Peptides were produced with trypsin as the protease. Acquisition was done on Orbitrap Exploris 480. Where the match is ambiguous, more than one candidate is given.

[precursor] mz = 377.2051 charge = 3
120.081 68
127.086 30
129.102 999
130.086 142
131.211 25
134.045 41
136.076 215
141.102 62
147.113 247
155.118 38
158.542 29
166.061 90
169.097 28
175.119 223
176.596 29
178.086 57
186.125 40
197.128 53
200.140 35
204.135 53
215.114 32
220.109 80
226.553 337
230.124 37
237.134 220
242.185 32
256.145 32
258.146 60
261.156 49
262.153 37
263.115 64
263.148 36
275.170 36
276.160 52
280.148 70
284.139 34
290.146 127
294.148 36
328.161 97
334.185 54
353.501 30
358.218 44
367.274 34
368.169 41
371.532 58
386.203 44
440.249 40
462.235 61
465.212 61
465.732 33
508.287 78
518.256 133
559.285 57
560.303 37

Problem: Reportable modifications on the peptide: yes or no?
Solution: No modifications to list.

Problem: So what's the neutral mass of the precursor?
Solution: It is 1128.593 Da, since (m/z − 1.00728) × 3 gives that value.

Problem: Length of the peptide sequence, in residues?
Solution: It contains 9 residues.

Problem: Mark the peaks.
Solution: 147.113 -> y1 +K; 276.160 -> y2 +E; 462.235 -> y3 +W; 559.285 -> y4 +P; 280.148 -> y4 2+; 465.732 -> y7 2+ +KEN; 200.140 -> b2 +KA; 129.102 -> y1-H2O; 130.086 -> y1-NH3; 258.146 -> y2-H2O; 328.161 -> y5-H2O 2+; 440.249 -> b4-NH3; 371.532 -> precursor-NH3 3+

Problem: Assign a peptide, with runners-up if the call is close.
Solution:
  KAKENPWEK [0.98]